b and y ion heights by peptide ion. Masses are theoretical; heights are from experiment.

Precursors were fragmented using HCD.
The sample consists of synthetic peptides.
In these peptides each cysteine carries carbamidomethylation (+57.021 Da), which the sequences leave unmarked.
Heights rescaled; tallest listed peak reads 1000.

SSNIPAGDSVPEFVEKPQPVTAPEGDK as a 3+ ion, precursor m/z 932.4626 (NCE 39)
147.113 80 y1
175.071 180 b2
262.140 40 y2
289.114 440 b3
319.161 300 y3
402.198 110 b4
448.204 90 y4
499.251 290 b5
545.257 1000 y5
570.288 20 b6
616.294 250 y6
717.341 220 y7
816.410 30 y8
821.428 20 y15^2+
913.463 390 y9
934.475 30 y17^2+
1025.490 20 b11
1041.521 10 y10
1138.574 280 y11
1266.669 60 y12
1395.711 30 y13
1494.780 10 y14
1867.944 50 y17

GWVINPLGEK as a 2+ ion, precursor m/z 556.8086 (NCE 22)
147.113 20 y1
244.108 1000 b2
333.177 50 y3
343.176 490 b3
435.258 110 y8^2+
456.261 90 b4
528.298 20 y9^2+
543.314 200 y5
570.303 30 b5
657.357 460 y6
770.441 880 y7
780.440 20 b7
869.509 770 y8

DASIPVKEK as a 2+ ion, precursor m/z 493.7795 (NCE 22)
147.113 30 y1
187.071 130 b2
274.103 240 b3
276.155 20 y2
300.689 40 y5^2+
357.231 20 y6^2+
387.187 80 b4
400.747 180 y7^2+
404.250 20 y3
436.266 160 y8^2+
503.319 10 y4
600.372 1000 y5
713.456 90 y6
800.488 170 y7
840.446 30 b8

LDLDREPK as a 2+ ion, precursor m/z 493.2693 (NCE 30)
147.113 120 y1
229.118 410 b2
244.166 1000 y2
265.158 50 y4^2+
342.202 30 b3
371.690 30 b6^2+
379.214 760 y6^2+
436.727 380 y7^2+
457.229 80 b4
529.309 320 y4
613.330 150 b5
644.336 380 y5
742.373 850 b6
757.420 730 y6
839.426 50 b7
872.447 850 y7

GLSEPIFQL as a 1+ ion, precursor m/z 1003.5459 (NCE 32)
171.113 100 b2
258.145 120 b3
260.160 160 y2
387.187 110 b4
407.229 390 y3
484.240 190 b5
520.313 20 y4
597.324 180 b6
617.366 1000 y5
744.393 120 b7
746.408 10 y6
872.451 40 b8

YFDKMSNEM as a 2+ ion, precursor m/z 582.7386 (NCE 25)
150.058 439 y1
279.101 31 y2
311.139 275 b2
393.144 41 y3
426.166 255 b3
443.692 51 b7^2+
508.213 173 b8^2+
611.216 82 y5
685.301 61 b5
739.311 153 y6
772.333 71 b6
854.338 1000 y7
886.376 184 b7
1001.407 367 y8
1015.419 337 b8

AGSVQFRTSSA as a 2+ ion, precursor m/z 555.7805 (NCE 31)
129.066 70 b2
177.087 150 y2
216.098 210 b3
315.166 110 b4
365.167 20 y4
398.701 40 y7^2+
443.225 170 b5
448.235 40 y8^2+
521.268 210 y5
668.336 600 y6
746.394 70 b7
796.395 1000 y7
847.442 40 b8
895.463 130 y8
934.474 70 b9
982.495 60 y9
1039.517 40 y10

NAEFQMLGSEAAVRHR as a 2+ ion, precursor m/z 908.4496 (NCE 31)
175.119 1000 y1
186.087 286 b2
312.178 143 y2
315.130 143 b3
751.388 428 y13^2+

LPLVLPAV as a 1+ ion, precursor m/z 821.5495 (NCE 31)
189.123 20 y2
211.144 270 b2
286.176 290 y3
324.228 300 b3
399.260 160 y4
423.297 1000 b4
536.381 300 b5
633.433 20 b6
704.471 10 b7

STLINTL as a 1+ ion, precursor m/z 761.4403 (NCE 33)
189.087 229 b2
233.150 143 y2
302.171 1000 b3
347.193 143 y3
415.255 229 b4
460.277 29 y4
529.298 29 b5
630.346 57 b6

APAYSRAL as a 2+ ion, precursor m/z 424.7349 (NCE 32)
132.102 10 y1
169.097 300 b2
240.134 30 b3
359.240 20 y3
389.216 330 y7^2+
446.272 200 y4
609.336 600 y5
646.331 10 b6
680.373 1000 y6
777.425 110 y7

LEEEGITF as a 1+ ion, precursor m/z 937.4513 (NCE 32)
166.086 80 y1
243.134 1000 b2
267.134 500 y2
372.177 640 b3
501.219 160 b4
558.241 660 b5
671.325 130 b6
772.372 100 b7

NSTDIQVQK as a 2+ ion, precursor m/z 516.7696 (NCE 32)
147.113 420 y1
202.082 650 b2
275.171 410 y2
303.130 30 b3
308.195 30 y5^2+
365.708 10 y6^2+
374.240 500 y3
416.232 40 y7^2+
418.157 110 b4
459.748 20 y8^2+
502.298 490 y4
531.241 30 b5
615.382 540 y5
659.299 30 b6
730.409 1000 y6
758.368 20 b7
831.457 930 y7
918.489 210 y8

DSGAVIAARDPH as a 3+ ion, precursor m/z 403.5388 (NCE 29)
156.077 730 y1
203.066 190 b2
253.130 1000 y2
260.088 80 b3
331.125 70 b4
333.670 30 y6^2+
390.212 130 y7^2+
439.746 80 y8^2+
475.264 40 y9^2+
503.775 70 y10^2+
524.258 30 y4
595.295 120 y5
666.332 420 y6
779.416 230 y7
841.453 40 b9
878.484 20 y8